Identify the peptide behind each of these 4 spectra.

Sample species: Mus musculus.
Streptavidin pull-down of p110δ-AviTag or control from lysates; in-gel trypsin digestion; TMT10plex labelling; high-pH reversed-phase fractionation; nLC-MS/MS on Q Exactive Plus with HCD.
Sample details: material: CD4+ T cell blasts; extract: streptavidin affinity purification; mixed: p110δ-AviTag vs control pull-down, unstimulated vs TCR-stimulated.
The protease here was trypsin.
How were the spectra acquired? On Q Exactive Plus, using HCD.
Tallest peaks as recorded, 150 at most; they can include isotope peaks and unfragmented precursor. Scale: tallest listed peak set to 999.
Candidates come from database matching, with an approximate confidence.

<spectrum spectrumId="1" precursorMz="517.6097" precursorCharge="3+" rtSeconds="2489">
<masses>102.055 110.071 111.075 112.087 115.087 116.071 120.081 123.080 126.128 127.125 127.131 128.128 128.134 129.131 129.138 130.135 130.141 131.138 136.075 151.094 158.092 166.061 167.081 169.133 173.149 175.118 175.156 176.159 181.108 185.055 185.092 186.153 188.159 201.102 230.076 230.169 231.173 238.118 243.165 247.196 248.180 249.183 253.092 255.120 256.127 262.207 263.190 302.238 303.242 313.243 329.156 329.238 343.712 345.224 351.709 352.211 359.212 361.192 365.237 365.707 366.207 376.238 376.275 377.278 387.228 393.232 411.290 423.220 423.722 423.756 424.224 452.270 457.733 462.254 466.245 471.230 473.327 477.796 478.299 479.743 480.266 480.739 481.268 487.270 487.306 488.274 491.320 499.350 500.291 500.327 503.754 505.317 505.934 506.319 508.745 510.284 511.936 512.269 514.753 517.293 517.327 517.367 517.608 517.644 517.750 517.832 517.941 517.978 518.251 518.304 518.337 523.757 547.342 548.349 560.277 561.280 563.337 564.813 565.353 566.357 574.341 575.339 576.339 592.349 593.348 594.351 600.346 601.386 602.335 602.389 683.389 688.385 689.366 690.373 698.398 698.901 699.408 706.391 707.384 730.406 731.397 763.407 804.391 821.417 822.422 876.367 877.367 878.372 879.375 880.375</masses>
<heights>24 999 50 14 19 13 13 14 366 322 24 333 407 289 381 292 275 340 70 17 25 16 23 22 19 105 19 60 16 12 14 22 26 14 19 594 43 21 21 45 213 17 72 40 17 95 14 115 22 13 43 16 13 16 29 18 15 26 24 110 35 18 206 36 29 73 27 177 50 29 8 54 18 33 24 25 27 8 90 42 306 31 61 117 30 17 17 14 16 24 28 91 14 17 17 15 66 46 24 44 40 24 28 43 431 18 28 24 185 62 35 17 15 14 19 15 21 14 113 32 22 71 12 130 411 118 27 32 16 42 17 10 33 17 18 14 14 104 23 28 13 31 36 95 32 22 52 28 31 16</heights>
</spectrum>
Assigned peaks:
m/z 376.275: y1
m/z 505.317: y2
m/z 592.349: y3
m/z 706.391: y4
m/z 821.417: y5
m/z 479.743: y6^2
m/z 393.232: b1
m/z 480.266: b2
m/z 593.348: b3
m/z 730.406: b4
m/z 365.707: b4^2
m/z 423.220: b5^2
m/z 523.757: b7^2
m/z 487.306: y2-H2O
m/z 574.341: y3-H2O
m/z 688.385: y4-H2O
m/z 689.366: y4-NH3
m/z 804.391: y5-NH3
m/z 462.254: b2-H2O
m/z 575.339: b3-H2O
m/z 514.753: b7-H2O^2
m/z 365.237: a1
m/z 452.270: a2
m/z 565.353: a3
m/z 511.936: prec-NH3^3
m/z 517.608: prec^3
m/z 230.076: internal DN
m/z 253.092: internal HD
m/z 102.055: E immonium
m/z 110.071: H immonium
m/z 136.075: Y immonium
m/z 230.169: intact tag
m/z 126.128: tag reporter
m/z 127.125: tag reporter
m/z 127.131: tag reporter
m/z 128.128: tag reporter
m/z 128.134: tag reporter
m/z 129.131: tag reporter
m/z 129.138: tag reporter
m/z 130.135: tag reporter
m/z 130.141: tag reporter
m/z 131.138: tag reporter
m/z 111.075: H immonium isotope
m/z 231.173: intact tag isotope
m/z 366.207: b4^2 isotope
m/z 377.278: y1 isotope
m/z 423.722: b5^2 isotope
m/z 424.224: b5^2 2nd isotope
m/z 481.268: b2 isotope
m/z 506.319: y2 isotope
m/z 512.269: prec-NH3^3 isotope
m/z 566.357: a3 isotope
m/z 576.339: b3-H2O isotope
m/z 594.351: b3 isotope
m/z 690.373: y4-NH3 isotope
m/z 822.422: y5 isotope
First choice: [TMT6plex]-YSLHDNSEK[TMT6plex] (0.99)

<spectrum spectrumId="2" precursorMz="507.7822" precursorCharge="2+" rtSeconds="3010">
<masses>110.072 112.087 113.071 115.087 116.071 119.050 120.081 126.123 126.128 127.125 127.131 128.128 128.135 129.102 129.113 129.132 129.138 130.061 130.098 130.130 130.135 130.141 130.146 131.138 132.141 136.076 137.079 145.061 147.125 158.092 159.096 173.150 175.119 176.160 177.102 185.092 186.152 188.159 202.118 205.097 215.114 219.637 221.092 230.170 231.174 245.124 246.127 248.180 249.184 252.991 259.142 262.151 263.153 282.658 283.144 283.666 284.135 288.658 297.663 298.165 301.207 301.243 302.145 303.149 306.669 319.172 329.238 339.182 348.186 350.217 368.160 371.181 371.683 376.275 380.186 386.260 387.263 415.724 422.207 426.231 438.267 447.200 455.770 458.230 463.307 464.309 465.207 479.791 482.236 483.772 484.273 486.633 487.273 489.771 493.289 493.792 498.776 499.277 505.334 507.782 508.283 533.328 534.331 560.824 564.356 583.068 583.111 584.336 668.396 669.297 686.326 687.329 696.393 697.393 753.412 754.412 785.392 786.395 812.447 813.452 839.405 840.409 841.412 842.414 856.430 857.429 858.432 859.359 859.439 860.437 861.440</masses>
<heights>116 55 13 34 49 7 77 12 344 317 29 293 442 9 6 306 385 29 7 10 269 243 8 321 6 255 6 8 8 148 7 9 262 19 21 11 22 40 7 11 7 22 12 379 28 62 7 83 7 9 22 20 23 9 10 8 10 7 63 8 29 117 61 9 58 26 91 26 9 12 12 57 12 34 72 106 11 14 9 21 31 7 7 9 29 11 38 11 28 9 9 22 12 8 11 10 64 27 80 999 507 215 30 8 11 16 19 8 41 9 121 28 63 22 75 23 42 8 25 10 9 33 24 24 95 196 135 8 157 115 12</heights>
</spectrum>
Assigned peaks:
m/z 175.119: y1
m/z 262.151: y2
m/z 319.172: y3
m/z 482.236: y4
m/z 686.326: y6
m/z 329.238: b1
m/z 386.260: b2
m/z 533.328: b3
m/z 696.393: b4
m/z 753.412: b5
m/z 158.092: y1-NH3
m/z 245.124: y2-NH3
m/z 302.145: y3-NH3
m/z 465.207: y4-NH3
m/z 669.297: y6-NH3
m/z 301.243: a1
m/z 505.334: a3
m/z 668.396: a4
m/z 498.776: prec-H2O^2
m/z 507.782: prec^2
m/z 145.061: internal GS
m/z 177.102: internal GF-CO
m/z 205.097: internal GF
m/z 221.092: internal YG
m/z 368.160: internal GFY
m/z 112.087: R-NH3 immonium
m/z 120.081: F immonium
m/z 129.113: R immonium
m/z 136.076: Y immonium
m/z 230.170: intact tag
m/z 126.123: tag reporter
m/z 126.128: tag reporter
m/z 127.125: tag reporter
m/z 127.131: tag reporter
m/z 128.128: tag reporter
m/z 128.135: tag reporter
m/z 129.132: tag reporter
m/z 129.138: tag reporter
m/z 130.130: tag reporter
m/z 130.135: tag reporter
m/z 130.141: tag reporter
m/z 130.146: tag reporter
m/z 131.138: tag reporter
m/z 132.141: tag reporter isotope
m/z 137.079: Y immonium isotope
m/z 159.096: y1-NH3 isotope
m/z 231.174: intact tag isotope
m/z 246.127: y2-NH3 isotope
m/z 303.149: y3-NH3 isotope
m/z 387.263: b2 isotope
m/z 499.277: prec-H2O^2 isotope
m/z 508.283: prec^2 isotope
m/z 534.331: b3 isotope
m/z 687.329: y6 isotope
m/z 697.393: b4 isotope
m/z 754.412: b5 isotope
First choice: [TMT6plex]-VGFYGSR (0.99)

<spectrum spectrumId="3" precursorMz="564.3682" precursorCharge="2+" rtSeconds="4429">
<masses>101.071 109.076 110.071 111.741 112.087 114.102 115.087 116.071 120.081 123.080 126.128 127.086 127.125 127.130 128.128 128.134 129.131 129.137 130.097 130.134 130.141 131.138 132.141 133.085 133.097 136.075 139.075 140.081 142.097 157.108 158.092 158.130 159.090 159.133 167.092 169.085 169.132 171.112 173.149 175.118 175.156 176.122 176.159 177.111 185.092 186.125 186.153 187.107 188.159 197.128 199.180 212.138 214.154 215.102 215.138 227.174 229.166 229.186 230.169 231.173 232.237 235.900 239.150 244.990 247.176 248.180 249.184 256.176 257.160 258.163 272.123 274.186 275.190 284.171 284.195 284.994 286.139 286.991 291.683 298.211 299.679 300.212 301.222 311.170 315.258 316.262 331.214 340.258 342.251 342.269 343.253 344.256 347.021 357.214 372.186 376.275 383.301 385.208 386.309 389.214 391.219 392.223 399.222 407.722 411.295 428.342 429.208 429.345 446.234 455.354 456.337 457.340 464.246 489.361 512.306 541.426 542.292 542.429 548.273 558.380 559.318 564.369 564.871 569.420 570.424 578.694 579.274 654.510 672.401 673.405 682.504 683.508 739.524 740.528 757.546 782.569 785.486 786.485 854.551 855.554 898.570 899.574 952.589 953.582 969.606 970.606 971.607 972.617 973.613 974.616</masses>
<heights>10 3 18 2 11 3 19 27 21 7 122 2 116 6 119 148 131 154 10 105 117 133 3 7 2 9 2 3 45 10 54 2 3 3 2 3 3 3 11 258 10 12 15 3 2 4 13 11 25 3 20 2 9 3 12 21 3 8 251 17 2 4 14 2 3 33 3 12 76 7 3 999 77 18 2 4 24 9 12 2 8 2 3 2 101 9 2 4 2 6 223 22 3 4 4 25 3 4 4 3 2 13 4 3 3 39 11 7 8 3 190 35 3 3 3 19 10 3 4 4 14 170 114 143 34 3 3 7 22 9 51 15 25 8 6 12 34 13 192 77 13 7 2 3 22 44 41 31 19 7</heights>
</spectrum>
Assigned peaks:
m/z 175.118: y1
m/z 274.186: y2
m/z 389.214: y3
m/z 446.234: y4
m/z 559.318: y5
m/z 672.401: y6
m/z 785.486: y7
m/z 343.253: b1
m/z 456.337: b2
m/z 569.420: b3
m/z 682.504: b4
m/z 739.524: b5
m/z 854.551: b6
m/z 157.108: y1-H2O
m/z 158.092: y1-NH3
m/z 256.176: y2-H2O
m/z 257.160: y2-NH3
m/z 372.186: y3-NH3
m/z 429.208: y4-NH3
m/z 542.292: y5-NH3
m/z 315.258: a1
m/z 428.342: a2
m/z 541.426: a3
m/z 654.510: a4
m/z 564.369: prec^2
m/z 171.112: internal LG
m/z 187.107: internal DV-CO
m/z 199.180: internal II-CO
m/z 215.102: internal DV
m/z 227.174: internal II
m/z 272.123: internal GDV
m/z 284.195: internal ILG
m/z 286.139: internal LGD
m/z 340.258: internal IIL
m/z 385.208: internal LGDV
m/z 399.222: internal ILGD
m/z 112.087: R-NH3 immonium
m/z 230.169: intact tag
m/z 126.128: tag reporter
m/z 127.125: tag reporter
m/z 127.130: tag reporter
m/z 128.128: tag reporter
m/z 128.134: tag reporter
m/z 129.131: tag reporter
m/z 129.137: tag reporter
m/z 130.134: tag reporter
m/z 130.141: tag reporter
m/z 131.138: tag reporter
m/z 132.141: tag reporter isotope
m/z 176.122: y1 isotope
m/z 231.173: intact tag isotope
m/z 258.163: y2-NH3 isotope
m/z 275.190: y2 isotope
m/z 316.262: a1 isotope
m/z 344.256: b1 isotope
m/z 429.345: a2 isotope
m/z 457.340: b2 isotope
m/z 542.429: a3 isotope
m/z 564.871: prec^2 isotope
m/z 570.424: b3 isotope
m/z 673.405: y6 isotope
m/z 683.508: b4 isotope
m/z 740.528: b5 isotope
m/z 786.485: y7 isotope
m/z 855.554: b6 isotope
First choice: [TMT6plex]-LIILGDVR (0.99)

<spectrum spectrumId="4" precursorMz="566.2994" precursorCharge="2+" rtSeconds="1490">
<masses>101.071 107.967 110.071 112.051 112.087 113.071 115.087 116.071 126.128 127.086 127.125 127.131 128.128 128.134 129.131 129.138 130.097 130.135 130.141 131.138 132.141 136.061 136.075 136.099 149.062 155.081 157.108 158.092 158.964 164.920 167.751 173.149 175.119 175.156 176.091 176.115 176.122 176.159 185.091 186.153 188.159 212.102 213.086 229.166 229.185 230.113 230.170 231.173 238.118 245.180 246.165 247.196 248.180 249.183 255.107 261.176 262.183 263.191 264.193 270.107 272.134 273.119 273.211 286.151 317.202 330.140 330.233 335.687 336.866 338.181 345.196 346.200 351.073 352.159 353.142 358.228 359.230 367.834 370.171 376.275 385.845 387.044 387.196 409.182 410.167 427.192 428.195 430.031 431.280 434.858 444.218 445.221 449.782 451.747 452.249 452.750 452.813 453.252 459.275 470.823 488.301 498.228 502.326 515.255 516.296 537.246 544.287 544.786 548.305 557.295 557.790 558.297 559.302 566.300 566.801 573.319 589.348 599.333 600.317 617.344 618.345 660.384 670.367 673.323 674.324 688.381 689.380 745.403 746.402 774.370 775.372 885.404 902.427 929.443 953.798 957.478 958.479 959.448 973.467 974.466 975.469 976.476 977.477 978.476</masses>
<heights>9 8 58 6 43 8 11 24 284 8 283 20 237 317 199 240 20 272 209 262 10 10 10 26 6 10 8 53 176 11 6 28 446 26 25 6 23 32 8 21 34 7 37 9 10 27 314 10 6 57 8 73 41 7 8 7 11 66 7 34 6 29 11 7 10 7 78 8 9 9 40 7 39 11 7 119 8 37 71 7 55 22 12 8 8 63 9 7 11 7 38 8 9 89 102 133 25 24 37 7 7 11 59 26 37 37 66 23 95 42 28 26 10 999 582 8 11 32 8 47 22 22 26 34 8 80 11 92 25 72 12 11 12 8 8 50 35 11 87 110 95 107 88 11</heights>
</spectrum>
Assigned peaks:
m/z 175.119: y1
m/z 387.196: y3
m/z 444.218: y4
m/z 515.255: y5
m/z 673.323: y7
m/z 774.370: y8
m/z 358.228: b1
m/z 459.275: b2
m/z 516.296: b3
m/z 617.344: b4
m/z 688.381: b5
m/z 745.403: b6
m/z 957.478: b8
m/z 157.108: y1-H2O
m/z 158.092: y1-NH3
m/z 272.134: y2-H2O
m/z 273.119: y2-NH3
m/z 370.171: y3-NH3
m/z 427.192: y4-NH3
m/z 498.228: y5-NH3
m/z 599.333: b4-H2O
m/z 600.317: b4-NH3
m/z 670.367: b5-H2O
m/z 330.233: a1
m/z 431.280: a2
m/z 488.301: a3
m/z 589.348: a4
m/z 660.384: a5
m/z 557.295: prec-H2O^2
m/z 557.790: prec-NH3^2
m/z 566.300: prec^2
m/z 212.102: internal GTA-H2O
m/z 230.113: internal GTA
m/z 270.107: internal GPD
m/z 101.071: Q immonium
m/z 112.087: R-NH3 immonium
m/z 230.170: intact tag
m/z 126.128: tag reporter
m/z 127.125: tag reporter
m/z 127.131: tag reporter
m/z 128.128: tag reporter
m/z 128.134: tag reporter
m/z 129.131: tag reporter
m/z 129.138: tag reporter
m/z 130.135: tag reporter
m/z 130.141: tag reporter
m/z 131.138: tag reporter
m/z 132.141: tag reporter isotope
m/z 231.173: intact tag isotope
m/z 359.230: b1 isotope
m/z 428.195: y4-NH3 isotope
m/z 445.221: y4 isotope
m/z 558.297: prec-NH3^2 isotope
m/z 566.801: prec^2 isotope
m/z 618.345: b4 isotope
m/z 674.324: y7 isotope
m/z 689.380: b5 isotope
m/z 746.402: b6 isotope
m/z 775.372: y8 isotope
m/z 958.479: b8 isotope
First choice: [TMT6plex]-QTGTAGPDR (0.99)